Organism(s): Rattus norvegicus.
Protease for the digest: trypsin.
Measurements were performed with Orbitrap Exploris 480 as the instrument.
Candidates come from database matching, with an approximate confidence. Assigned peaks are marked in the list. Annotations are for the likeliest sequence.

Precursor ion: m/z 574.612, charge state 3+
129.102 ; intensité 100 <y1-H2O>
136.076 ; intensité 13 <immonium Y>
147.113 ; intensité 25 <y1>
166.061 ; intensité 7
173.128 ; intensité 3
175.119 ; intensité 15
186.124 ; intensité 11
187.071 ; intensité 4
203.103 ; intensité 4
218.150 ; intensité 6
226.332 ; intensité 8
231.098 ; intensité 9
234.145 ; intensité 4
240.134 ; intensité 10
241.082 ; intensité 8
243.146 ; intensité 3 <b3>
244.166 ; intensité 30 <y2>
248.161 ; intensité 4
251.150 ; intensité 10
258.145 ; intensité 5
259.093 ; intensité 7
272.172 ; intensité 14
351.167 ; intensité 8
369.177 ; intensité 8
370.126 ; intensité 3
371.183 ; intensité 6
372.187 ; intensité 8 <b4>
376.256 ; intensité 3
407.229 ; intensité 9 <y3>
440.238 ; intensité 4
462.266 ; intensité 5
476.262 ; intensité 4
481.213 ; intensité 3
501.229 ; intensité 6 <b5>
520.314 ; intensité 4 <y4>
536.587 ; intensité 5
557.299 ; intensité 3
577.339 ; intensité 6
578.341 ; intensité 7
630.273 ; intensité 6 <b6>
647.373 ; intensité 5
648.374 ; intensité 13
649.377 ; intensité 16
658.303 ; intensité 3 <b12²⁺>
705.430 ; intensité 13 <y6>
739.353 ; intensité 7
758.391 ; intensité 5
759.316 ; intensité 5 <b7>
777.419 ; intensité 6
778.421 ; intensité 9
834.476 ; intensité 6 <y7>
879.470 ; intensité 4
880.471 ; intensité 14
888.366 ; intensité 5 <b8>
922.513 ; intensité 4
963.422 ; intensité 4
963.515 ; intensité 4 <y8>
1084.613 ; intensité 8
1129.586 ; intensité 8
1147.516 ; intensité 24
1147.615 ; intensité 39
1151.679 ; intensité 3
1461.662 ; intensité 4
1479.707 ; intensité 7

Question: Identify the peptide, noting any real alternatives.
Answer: GGKEEEEEEGKIYPK 0.99

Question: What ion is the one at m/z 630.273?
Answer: m/z 630.273: b6, the first 6 residues (GGKEEE), charge 1+.

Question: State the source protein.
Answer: Secretogranin-1 (Chgb, O35314), residues 159 to 173.